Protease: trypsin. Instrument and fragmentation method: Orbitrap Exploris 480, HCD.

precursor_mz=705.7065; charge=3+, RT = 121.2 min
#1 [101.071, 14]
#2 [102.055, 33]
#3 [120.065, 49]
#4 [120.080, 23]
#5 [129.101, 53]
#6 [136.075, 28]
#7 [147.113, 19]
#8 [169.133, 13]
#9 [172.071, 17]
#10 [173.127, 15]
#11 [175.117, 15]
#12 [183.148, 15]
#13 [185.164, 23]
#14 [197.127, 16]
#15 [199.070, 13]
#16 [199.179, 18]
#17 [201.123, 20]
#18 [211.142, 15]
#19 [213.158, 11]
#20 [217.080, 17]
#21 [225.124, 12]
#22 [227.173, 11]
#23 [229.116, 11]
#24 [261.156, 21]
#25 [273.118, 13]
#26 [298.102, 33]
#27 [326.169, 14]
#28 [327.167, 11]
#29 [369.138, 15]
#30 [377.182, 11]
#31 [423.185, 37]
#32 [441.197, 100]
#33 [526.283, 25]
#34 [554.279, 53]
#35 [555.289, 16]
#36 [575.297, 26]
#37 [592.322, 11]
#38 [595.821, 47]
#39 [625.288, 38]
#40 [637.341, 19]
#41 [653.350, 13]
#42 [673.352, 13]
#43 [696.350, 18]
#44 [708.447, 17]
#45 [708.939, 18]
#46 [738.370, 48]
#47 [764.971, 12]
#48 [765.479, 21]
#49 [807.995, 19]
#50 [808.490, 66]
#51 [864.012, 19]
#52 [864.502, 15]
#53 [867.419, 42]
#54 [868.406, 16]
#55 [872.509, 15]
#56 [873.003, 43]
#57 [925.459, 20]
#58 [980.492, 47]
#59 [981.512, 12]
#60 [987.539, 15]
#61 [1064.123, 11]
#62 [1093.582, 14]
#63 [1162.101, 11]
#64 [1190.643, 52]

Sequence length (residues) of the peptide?
A total of 19 residues.

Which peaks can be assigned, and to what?
- 147.113: y1 +K
- 261.156: y2 +N
- 625.288: y5 +SNY
- 738.370: y6 +L
- 867.419: y7 +E
- 980.492: y8 +L
- 1093.582: y9 +L
- 1190.643: y10 +P
- 595.821: y10(2+)
- 225.124: b2 +(-17.03)-QL
- 326.169: b3 +T
- 441.197: b4 +D
- 554.279: b5 +L
- 653.350: b6 +V
- 925.459: b9 +GNT
- 129.101: y1-H2O
- 637.341: y11-H2O(2+)
- 423.185: b4-H2O
- 197.127: a2
- 526.283: a5
- 172.071: internal GN
- 173.127: internal LS-CO
- 183.148: internal PL-CO
- 185.164: internal LV-CO
- 199.070: internal TD-H2O
- 199.179: internal LL-CO
- 201.123: internal LS
- 211.142: internal PL
- 213.158: internal LV
- 217.080: internal TD
- 227.173: internal LL
- 229.116: internal DL
- 273.118: internal GNT
- 101.071: Q immonium
- 102.055: E immonium
- 136.075: Y immonium

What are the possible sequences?
(-17.03)-QLTDLVGNTPLLELSNYNK, confident, 99%